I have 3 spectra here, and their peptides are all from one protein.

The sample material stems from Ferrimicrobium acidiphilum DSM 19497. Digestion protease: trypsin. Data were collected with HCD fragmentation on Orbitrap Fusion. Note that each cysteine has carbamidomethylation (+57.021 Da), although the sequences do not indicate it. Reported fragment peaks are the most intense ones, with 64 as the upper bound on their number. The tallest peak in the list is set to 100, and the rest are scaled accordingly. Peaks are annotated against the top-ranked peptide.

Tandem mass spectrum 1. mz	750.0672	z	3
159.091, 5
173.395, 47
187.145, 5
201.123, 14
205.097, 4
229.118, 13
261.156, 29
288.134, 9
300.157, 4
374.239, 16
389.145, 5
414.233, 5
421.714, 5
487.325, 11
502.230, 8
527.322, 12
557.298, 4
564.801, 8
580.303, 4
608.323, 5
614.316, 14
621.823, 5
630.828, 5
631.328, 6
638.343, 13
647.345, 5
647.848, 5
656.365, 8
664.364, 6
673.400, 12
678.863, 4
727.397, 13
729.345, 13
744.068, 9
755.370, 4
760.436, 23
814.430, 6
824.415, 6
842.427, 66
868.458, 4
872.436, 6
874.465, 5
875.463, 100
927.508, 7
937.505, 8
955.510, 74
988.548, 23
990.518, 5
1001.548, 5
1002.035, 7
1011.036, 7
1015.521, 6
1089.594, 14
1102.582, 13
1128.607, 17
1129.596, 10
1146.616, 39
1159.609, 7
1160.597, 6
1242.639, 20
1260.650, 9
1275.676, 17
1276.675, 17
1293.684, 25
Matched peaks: y7 875.463; b9 955.510; b8 842.427; y10 1146.616; y2 261.156; y11 1293.684; y8 988.548; y6 760.436; b12-H2O 1242.639; y11-H2O isotope 1276.675; y11-H2O 1275.676; y10-H2O 1128.607; y3 374.239; y9 1089.594; a2 201.123; b6 614.316; y11-H2O++ 638.343; b7 729.345; b2 229.118; b10 1102.582; y5 673.400; y4 487.325; y10-NH3 1129.596; parent-H2O+++ 744.068; b12 1260.650; internal IDSW 502.230; b9-H2O 937.505; y10-H2O++ 564.801; y18-NH3++ 1002.035; b11 1159.609; a8 814.430; b8-H2O 824.415; b16-H2O++ 872.436; b12++ isotope 631.328; b12-H2O++ 621.823; y11++ isotope 647.848; internal DSW 389.145; imm. W 159.091; b8++ 421.714; y11++ 647.345; internal KGDL 414.233; b12++ 630.828; internal FG 205.097; b11++ 580.303; b5 557.298; b13-NH3++ 678.863; b3 300.157
Candidates, best first:
1) DLAEKGDLIFGTIDSWLINK	0.99

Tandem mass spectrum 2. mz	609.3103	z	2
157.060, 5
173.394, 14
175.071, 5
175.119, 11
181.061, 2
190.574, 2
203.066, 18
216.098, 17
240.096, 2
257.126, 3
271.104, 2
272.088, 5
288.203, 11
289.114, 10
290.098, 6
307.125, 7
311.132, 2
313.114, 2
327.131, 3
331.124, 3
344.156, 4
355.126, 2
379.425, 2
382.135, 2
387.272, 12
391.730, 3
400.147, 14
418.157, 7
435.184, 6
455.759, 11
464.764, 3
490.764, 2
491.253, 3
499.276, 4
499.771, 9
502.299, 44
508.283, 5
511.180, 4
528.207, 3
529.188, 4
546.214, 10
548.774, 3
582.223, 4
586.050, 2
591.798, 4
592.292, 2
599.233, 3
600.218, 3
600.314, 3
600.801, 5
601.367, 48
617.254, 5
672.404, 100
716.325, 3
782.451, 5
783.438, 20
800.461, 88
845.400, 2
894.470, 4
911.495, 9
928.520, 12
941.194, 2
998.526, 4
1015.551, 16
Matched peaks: y6 672.404; y7 800.461; y5 601.367; y4 502.299; y7-NH3 783.438; b2 203.066; internal SQ 216.098; y9 1015.551; b4-H2O 400.147; y3 387.272; y8 928.520; y8-H2O++ 455.759; y2 288.203; y1 175.119; b5 546.214; y8-NH3 911.495; y9-NH3++ 499.771; b4 418.157; b3 290.098; b3-H2O 272.088; y7-H2O 782.451; a2 175.071; y9++ 508.283; b6 617.254; parent-NH3++ 600.801; internal SQQ 344.156; b5-NH3 529.188; y9-NH3 998.526; y9-H2O++ 499.276; b5-H2O 528.207; y7-H2O++ 391.730; internal QQ 257.126; internal DSQ 331.124; y8++ 464.764; b7 716.325; internal DSQ-H2O 313.114
Candidates, best first:
1) SDSQQAVDVLR	0.99

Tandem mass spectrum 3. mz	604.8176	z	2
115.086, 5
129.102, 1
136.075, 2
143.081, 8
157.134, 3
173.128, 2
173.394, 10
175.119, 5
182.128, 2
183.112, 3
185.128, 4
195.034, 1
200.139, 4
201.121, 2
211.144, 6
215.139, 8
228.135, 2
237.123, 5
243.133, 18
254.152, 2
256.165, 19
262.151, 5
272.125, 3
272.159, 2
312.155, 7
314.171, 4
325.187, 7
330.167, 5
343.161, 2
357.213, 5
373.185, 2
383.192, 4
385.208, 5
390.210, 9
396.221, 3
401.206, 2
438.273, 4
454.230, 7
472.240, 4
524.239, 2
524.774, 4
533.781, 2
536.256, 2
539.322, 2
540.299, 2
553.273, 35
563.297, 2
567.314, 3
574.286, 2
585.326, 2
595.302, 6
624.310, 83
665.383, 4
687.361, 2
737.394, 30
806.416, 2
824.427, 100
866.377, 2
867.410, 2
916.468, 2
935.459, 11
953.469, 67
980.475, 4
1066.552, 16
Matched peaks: y7 824.427; y5 624.310; y8 953.469; y4 553.273; y6 737.394; b3 256.165; internal LE 243.133; y9 1066.552; y8-H2O 935.459; y3 390.210; b2 143.081; internal LE-CO 215.139; b5-H2O 454.230; internal LES-H2O 312.155; b4 385.208; y2 262.151; y1 175.119; internal LES 330.167; a2 115.086; a4 357.213; y9-H2O++ 524.774; internal ALE 314.171; b5 472.240; internal AL 185.128; b6-H2O 567.314; internal AL-CO 157.134; internal SIA-H2O 254.152; internal ALES 401.206; y7-H2O 806.416; internal SIA 272.159; b6 585.326; y3-NH3 373.185; imm. Y 136.075; y9++ 533.781
Candidates, best first:
1) AALESIAYQSR	0.99

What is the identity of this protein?
Glycerol kinase (glpK2, A0A0D8FQZ6).

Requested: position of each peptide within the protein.
DLAEKGDLIFGTIDSWLINK (152-171), AALESIAYQSR (377-387), SDSQQAVDVLR (395-405).

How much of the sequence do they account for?
Sequence coverage: 42/497 residues, 8%.